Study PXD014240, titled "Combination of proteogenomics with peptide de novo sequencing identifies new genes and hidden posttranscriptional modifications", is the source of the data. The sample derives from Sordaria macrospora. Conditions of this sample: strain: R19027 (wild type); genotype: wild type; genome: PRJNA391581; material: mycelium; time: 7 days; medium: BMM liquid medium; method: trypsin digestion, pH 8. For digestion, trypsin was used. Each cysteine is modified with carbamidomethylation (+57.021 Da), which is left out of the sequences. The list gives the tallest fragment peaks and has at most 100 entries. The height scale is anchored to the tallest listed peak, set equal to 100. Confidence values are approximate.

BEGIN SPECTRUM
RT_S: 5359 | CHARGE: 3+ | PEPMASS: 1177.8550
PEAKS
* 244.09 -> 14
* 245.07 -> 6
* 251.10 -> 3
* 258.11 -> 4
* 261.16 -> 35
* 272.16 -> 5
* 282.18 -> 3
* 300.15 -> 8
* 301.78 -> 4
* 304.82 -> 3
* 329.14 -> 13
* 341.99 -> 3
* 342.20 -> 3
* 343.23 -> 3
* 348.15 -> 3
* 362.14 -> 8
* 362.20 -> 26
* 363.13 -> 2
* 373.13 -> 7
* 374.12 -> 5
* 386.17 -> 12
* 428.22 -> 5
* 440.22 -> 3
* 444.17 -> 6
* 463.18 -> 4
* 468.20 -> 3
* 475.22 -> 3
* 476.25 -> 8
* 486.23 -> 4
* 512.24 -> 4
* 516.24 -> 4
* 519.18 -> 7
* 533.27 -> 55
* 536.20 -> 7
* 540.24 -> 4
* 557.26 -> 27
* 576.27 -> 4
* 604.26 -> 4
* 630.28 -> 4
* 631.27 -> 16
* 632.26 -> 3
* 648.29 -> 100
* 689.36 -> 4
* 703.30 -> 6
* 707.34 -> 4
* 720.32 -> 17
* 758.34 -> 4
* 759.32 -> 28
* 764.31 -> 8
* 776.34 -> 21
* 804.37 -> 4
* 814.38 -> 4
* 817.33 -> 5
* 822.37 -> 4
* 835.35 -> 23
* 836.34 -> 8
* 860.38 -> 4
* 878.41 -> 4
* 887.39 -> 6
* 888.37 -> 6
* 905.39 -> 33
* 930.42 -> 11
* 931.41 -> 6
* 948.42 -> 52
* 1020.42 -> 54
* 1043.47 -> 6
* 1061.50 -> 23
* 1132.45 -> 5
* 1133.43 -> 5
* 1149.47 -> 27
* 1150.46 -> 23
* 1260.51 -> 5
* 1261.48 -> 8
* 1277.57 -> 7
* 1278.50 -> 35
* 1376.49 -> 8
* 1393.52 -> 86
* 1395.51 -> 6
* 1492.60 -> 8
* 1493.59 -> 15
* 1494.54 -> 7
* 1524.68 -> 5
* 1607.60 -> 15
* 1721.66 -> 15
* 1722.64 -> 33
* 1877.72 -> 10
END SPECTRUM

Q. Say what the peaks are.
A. int. DE (245.07); int. QE (258.11); y3 (261.16); a3 (272.16); b3 (300.15); int. VND (329.14); int. DIL (342.20); y4 (362.20); int. DQE (373.13); int. GVND (386.17); b4 (428.22); y5 (476.25); y6-NH3 (516.24); y6 (533.27); int. DQEY (536.20); b5 (557.26); y7-H2O (630.28); y7-NH3 (631.27); y7 (648.29); b6-NH3 (703.30); b6 (720.32); y8-H2O (758.34); y8-NH3 (759.32); y8 (776.34); b7-H2O (817.33); b7 (835.35); y9-H2O (887.39); y9-NH3 (888.37); y9 (905.39); b8-H2O (930.42); b8-NH3 (931.41); b8 (948.42); y10 (1020.42); b9 (1061.50); y11-NH3 (1132.45); y11 (1149.47); y12-H2O (1260.51); y12-NH3 (1261.48); b11 (1277.57); y12 (1278.50); y13-NH3 (1376.49); y13 (1393.52); y14 (1492.60); b13-NH3 (1524.68); y15 (1607.60); y16 (1721.66)

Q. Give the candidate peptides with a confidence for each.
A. ALDQEYDILTDYTLGVNDVDEEDEQN(+0.98)GNTGGK
How sure: very strong, 99%

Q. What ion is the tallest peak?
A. Assignment for m/z 648.29: y7, i.e. the last 7 residues (NGNTGGK), charge 1+.